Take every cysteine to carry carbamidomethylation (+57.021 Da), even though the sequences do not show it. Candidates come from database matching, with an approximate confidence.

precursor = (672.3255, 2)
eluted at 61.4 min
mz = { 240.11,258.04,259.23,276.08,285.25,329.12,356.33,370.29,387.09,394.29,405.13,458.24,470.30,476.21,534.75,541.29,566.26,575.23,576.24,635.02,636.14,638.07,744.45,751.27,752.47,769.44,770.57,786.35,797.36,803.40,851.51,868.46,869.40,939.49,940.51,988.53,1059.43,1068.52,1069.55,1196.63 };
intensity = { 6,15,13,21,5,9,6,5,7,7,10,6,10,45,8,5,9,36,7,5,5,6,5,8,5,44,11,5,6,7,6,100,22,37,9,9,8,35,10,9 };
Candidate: AAAAAGQEVVAEQE
Reliability: 0.99
Close rivals: none
Mods: none
Calculated monoisotopic mass: 1342.6365 Da
Error: -0.0 ppm
Matched intensity: 83%
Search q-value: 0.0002
Protein: Small ribosomal subunit protein uS3 (rps3, O60128)
Location: 231-244
Taxon: Schizosaccharomyces pombe
Order taken from the database: G6-Q7, E8-V9
Matched peaks:
y2 276.08
y3 405.13
y4 476.21
y5 575.23
y7 803.40
y9 988.53
y10 1059.43
b4 285.25
b5 356.33
b7 541.29
b9 769.44
b10 868.46
b11 939.49
b12 1068.52
b13 1196.63
y2-18 258.04
y3-18 387.09
y4-18 458.24
y7-17 786.35
b9-18 751.27
b10-17 851.51
y5 iso1 576.24
b9 iso1 770.57
b10 iso1 869.40
b11 iso1 940.51
b12 iso1 1069.55

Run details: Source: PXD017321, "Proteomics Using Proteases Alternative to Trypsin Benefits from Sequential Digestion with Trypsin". Sample source (organism): Schizosaccharomyces pombe OY26. Sample conditions: strain: oy26; material: whole cell lysate; extract: in-gel digest with GluC. Enzyme used for proteolysis: Glu-C. Mass spectrometer: LTQ Orbitrap Elite. Fragmentation method: CID. MS2 resolution: low (0.5 m/z tolerance).